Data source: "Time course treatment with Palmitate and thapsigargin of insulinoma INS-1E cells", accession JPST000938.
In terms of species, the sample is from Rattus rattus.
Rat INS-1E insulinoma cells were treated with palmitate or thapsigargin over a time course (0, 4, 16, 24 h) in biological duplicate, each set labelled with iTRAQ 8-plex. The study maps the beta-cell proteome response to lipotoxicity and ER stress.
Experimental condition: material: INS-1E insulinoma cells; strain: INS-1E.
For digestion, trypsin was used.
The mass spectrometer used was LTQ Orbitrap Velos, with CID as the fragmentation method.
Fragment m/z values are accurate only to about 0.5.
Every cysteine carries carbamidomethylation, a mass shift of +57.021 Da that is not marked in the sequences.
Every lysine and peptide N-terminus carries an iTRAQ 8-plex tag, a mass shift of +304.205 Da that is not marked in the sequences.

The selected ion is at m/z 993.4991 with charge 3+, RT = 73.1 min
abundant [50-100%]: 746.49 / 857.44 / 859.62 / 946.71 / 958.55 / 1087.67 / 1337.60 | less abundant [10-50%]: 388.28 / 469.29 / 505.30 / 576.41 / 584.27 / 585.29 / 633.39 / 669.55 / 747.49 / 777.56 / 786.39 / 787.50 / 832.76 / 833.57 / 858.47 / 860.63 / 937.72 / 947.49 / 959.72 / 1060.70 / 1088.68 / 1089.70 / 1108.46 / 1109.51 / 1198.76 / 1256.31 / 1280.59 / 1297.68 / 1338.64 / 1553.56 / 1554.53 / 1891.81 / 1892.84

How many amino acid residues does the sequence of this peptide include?
Its length is 25 residues.

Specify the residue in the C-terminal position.
Residue: arginine (R).

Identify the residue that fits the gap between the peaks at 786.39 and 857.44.
The gap comes to 71.05. The residue that fits is alanine (A), residue mass 71.04.

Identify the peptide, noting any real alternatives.
#1 TVAGIIVEPIQSEGGDNHASDDFFR (0.99)

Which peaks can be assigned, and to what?
ion	m/z
y3	469.29
b2	505.30
b3	576.41
y4	584.27
y4 13C	585.29
b4	633.39
y12^2+	669.55
b5	746.49
b5 13C	747.49
y14^2+	777.56
y6	786.39
y6 13C	787.50
y15-NH3^2+ or y15-H2O^2+	832.76
y7	857.44
y7 13C	858.47
b6	859.62
b6 13C	860.63
y17^2+	946.71
b7	958.55
b7 13C	959.72
y19^2+	1060.70
b8	1087.67
b8 13C	1088.68
y9	1108.46
y9 13C	1109.51
y11	1280.59
b10	1297.68
y12	1337.60
y12 13C	1338.64
y14	1553.56
y14 13C	1554.53
y17	1891.81
y17 13C	1892.84

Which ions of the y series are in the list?
y3, y4, y6, y7, y9, y11, y12, y14, y17 and y19.

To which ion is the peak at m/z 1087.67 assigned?
The ion at m/z 1087.67 is b8, corresponding to the first 8 residues (TVAGIIVE), charge 1+.

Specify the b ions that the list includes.
b2, b3, b4, b5, b6, b7, b8 and b10.